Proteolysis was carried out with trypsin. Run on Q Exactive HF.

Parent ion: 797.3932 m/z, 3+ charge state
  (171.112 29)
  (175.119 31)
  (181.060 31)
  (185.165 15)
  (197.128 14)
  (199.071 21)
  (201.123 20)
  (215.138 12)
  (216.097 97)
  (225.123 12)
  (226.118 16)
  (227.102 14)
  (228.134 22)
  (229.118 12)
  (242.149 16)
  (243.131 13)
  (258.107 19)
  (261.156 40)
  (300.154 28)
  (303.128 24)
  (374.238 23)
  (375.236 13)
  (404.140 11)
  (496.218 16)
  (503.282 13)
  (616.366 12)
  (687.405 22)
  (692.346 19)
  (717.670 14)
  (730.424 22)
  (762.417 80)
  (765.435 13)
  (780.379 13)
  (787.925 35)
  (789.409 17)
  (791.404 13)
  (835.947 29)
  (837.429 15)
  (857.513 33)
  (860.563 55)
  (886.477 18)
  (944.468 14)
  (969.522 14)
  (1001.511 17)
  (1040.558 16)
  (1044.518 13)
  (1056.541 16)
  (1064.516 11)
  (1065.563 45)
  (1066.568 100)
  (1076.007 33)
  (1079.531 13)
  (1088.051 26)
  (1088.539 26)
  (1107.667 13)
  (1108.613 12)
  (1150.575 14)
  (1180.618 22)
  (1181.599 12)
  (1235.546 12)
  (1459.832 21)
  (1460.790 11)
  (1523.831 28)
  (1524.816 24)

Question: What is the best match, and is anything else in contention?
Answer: SQSSNDTFPTAM[+15.9949]HIAVALEINK 0.99

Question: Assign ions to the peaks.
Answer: 261.156 -> y2, 374.238 -> y3, 503.282 -> y4, 616.366 -> y5, 687.405 -> y6, 857.513 -> y8, 1107.667 -> y10, 1523.831 -> y14, 762.417 -> y14^2, 835.947 -> y15^2, 886.477 -> y16^2, 1044.518 -> y19^2, 1088.051 -> y20^2, 216.097 -> b2, 303.128 -> b3, 1459.832 -> y14-CH4SO, 1079.531 -> y20-NH3^2, 199.071 -> b2-NH3, 791.404 -> parent-H2O^3, 242.149 -> internal AVA, 404.140 -> internal SSND

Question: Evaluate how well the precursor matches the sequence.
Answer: By calculation the m/z is 797.3934, which means an error of -0.3 ppm.

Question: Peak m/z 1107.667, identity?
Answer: The annotation at m/z 1107.667 is y10, which stands for the last 10 residues (HIAVALEINK), charge 1+.